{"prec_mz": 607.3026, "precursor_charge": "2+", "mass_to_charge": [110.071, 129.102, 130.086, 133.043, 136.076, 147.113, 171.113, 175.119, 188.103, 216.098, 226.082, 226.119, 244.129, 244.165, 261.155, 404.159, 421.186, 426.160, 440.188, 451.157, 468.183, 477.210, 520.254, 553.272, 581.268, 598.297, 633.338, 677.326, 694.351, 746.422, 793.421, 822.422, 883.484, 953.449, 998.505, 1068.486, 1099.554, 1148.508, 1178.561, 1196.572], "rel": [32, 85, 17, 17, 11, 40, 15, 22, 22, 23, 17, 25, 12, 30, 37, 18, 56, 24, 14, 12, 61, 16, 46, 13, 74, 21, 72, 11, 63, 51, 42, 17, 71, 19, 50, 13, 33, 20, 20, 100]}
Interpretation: NTDHIIVC[+57.0215]NK [near certain, 99%]
Modified residues: carbamidomethylation on C8
Formula: C50H84N16O17S
Calculated mass: 1212.5921 Da
Mass error: -1.2 ppm
Share of listed intensity explained: 75%
Measured neutral mass: 1212.591 Da
Order not shown by the fragments: none
Peak assignments:
110.071: imm H
129.102: y1-H2O
130.086: y1-NH3
133.043: imm C(cam)
147.113: y1
188.103: a2
216.098: b2
244.129: y2-NH3
261.155: y2
404.159: y3-NH3
421.186: y3
440.188: a4
451.157: b4-NH3
468.183: b4
520.254: y4
553.272: a5
581.268: b5
598.297: prec-H2O^2
633.338: y5
677.326: b6-NH3
694.351: b6
746.422: y6
793.421: b7
883.484: y7
953.449: b8
998.505: y8
1099.554: y9

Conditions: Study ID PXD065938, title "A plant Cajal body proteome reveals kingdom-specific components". The sample originates from Nicotiana benthamiana. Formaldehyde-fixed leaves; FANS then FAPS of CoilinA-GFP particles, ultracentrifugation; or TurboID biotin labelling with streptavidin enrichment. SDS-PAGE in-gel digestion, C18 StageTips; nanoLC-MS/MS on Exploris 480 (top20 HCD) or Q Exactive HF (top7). Experimental condition: material: leaf nuclear fractions and isolated Cajal bodies; extract: fluorescence-activated sorted nuclei and particles, crosslink reversed; method: label-free, Orbitrap Exploris 480, top20 HCD; pooled peak list. The protease used was trypsin. Where isotope peaks gave a fragment's charge, it was converted to its singly charged m/z.